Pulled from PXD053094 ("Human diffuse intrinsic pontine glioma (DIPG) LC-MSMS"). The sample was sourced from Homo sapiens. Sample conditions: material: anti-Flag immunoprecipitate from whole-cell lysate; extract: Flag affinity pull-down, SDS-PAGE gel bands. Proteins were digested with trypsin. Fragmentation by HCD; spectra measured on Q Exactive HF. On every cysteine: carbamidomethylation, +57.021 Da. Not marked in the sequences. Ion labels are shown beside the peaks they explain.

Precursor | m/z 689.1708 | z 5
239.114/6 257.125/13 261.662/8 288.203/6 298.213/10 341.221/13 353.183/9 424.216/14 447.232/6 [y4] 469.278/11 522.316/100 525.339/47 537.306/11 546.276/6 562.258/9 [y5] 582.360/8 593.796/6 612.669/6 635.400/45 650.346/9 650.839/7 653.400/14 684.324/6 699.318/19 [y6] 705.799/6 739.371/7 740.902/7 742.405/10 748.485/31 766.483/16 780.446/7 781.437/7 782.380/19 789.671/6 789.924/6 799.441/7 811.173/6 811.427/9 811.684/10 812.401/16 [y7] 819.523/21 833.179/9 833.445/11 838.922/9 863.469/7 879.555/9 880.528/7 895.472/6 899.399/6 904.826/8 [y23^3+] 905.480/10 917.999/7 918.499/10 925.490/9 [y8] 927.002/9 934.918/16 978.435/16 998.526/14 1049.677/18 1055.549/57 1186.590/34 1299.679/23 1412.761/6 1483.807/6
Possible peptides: {"LSSAEELSEIKEQLFEKLESLLIIHDANSR": "60%"}
Precursor neutral mass: 3440.818 Da